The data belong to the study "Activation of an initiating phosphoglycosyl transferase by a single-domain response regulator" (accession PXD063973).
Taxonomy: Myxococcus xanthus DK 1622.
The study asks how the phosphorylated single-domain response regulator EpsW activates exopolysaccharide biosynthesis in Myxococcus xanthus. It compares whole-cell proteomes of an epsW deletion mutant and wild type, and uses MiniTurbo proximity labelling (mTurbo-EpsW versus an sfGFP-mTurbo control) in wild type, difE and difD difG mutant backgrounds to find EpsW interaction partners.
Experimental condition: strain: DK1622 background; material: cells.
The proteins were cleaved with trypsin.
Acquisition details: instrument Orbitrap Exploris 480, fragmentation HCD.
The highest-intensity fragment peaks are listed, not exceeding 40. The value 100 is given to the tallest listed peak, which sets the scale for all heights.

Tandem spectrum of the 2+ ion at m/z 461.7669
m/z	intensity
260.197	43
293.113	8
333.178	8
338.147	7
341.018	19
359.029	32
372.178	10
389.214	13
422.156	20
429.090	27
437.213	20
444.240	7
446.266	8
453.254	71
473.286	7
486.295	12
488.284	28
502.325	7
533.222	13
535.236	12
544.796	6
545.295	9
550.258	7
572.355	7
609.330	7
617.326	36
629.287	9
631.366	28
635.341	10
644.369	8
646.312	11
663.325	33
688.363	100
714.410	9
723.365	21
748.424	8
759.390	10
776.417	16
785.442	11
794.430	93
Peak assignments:
y2+ +LK 260.197
y4+ +EI 502.325
y5+ +E 631.366
y6+ +Y 794.430
b4+ 550.258
b5+ +I 663.325
b6+ +L 776.417
b4-NH3+ 533.222
b5-NH3+ 646.312
b6-NH3+ 759.390
a5+ 635.341
a6+ 748.424
precursor-NH3++ 453.254
int(YE) 293.113
int(EEI) 372.178
int(YEE) 422.156
Call: KYEEILK [very strong]
Molecular formula: C43H71N9O13
Calculated mass: 921.5171 Da
Share of listed intensity explained: 48%
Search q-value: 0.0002
Precursor neutral mass: 921.519 Da
Order not shown by the fragments: none